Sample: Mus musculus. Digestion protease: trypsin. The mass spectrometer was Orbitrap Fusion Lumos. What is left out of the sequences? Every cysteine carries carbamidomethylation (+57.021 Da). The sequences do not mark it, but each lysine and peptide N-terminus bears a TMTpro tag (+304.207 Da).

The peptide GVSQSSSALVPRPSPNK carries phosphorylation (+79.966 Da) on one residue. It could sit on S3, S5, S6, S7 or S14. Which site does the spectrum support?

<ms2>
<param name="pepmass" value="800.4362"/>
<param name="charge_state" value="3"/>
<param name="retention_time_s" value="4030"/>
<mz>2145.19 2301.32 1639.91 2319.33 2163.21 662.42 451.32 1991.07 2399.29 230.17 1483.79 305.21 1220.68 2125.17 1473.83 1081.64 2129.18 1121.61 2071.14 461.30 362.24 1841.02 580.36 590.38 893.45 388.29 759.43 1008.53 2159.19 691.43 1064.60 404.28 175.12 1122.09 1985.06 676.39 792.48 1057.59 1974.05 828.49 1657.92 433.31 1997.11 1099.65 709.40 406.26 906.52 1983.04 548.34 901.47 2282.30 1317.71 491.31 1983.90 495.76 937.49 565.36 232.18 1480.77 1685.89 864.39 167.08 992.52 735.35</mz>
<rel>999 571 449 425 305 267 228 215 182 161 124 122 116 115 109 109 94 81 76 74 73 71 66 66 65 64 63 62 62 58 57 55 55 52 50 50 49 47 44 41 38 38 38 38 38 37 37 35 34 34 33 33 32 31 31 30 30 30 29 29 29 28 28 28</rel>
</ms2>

Putting the modification on S14 matches b9 at 1121.61, b10 at 1220.68 and b12 at 1473.83; putting it on S7 does not. Agreement with b9 at 1121.61, b10 at 1220.68 and b12 at 1473.83 is found for S14 but not for S6. Localization to S14 is in line with b9 at 1121.61, b10 at 1220.68 and b12 at 1473.83; localization to S5 is not. The residue carrying it is S14: GVSQSSSALVPRPS[+79.9663]PNK.

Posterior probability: 99%
Interpreted peaks: y1 at 451.32, y2 at 565.36, y3 at 662.42, b1 at 362.24, b2 at 461.30, b3 at 548.34, b4 at 676.39, b7 at 937.49, b8 at 1008.53, b9 at 1121.61, b10 at 1220.68, b12 at 1473.83, y5-H3PO4 at 828.49, y7-H3PO4 at 1081.64, y15-H3PO4 at 1841.02, b14-H3PO4 at 1639.91, a2 at 433.31, parent at 2399.29, whole tag at 305.21